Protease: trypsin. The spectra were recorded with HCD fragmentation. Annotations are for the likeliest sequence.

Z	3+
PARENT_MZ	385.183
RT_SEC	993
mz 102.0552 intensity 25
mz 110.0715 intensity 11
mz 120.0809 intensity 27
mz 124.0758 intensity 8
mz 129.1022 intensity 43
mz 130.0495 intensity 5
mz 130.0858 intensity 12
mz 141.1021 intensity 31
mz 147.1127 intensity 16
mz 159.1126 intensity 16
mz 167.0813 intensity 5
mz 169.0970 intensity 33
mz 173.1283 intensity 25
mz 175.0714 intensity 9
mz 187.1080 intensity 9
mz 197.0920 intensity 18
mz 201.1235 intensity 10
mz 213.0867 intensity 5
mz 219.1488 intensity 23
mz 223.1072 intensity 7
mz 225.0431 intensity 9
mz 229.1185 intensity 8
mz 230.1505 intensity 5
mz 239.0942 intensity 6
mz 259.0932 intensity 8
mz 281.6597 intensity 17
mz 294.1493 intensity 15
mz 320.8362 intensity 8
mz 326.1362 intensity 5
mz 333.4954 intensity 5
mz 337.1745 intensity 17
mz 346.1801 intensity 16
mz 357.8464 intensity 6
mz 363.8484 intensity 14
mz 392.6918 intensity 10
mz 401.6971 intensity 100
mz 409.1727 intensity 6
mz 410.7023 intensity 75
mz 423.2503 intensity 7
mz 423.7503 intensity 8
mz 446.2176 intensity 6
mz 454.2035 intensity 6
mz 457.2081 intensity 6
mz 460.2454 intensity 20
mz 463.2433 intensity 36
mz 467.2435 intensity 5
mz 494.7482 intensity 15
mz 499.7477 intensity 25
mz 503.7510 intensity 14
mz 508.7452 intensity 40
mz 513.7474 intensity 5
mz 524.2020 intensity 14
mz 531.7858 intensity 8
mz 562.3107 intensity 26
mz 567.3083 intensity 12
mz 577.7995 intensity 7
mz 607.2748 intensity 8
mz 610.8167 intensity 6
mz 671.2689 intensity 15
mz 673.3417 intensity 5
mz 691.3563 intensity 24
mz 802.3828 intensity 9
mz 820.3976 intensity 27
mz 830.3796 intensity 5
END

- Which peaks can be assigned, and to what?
  y1 at 147.1127 | y3 at 463.2433 | y4 at 562.3107 | y4(2+) at 281.6597 | y5 at 691.3563 | y5(2+) at 346.1801 | y6 at 820.3976 | y6(2+) at 410.7023 | y8(2+) at 503.7510 | y1-H2O at 129.1022 | y1-NH3 at 130.0858 | y3-NH3 at 446.2176 | y5-H2O at 673.3417 | y5-H2O(2+) at 337.1745 | y6-H2O at 802.3828 | y6-H2O(2+) at 401.6971 | y8-H2O(2+) at 494.7482 | parent-CH4SO(3+) at 363.8484 | int. SV-CO at 159.1126 | int. SV-H2O at 169.0970 | int. SV at 187.1080 | int. VE-CO at 201.1235 | int. VE at 229.1185 | int. EE at 259.0932 | imm(E) at 102.0552

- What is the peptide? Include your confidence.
  M(+15.99)SVEEVC(+57.02)RK (prob. 0.99)

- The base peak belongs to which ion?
  m/z 401.6971 is assigned as y6-H2O(2+), that is, the last 6 residues (EEVCRK), charge 2+ after loss of water.

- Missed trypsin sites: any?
  1, after R8.

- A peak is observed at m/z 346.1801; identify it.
  The peak at m/z 346.1801 belongs to y5(2+), i.e. the last 5 residues (EVCRK), charge 2+.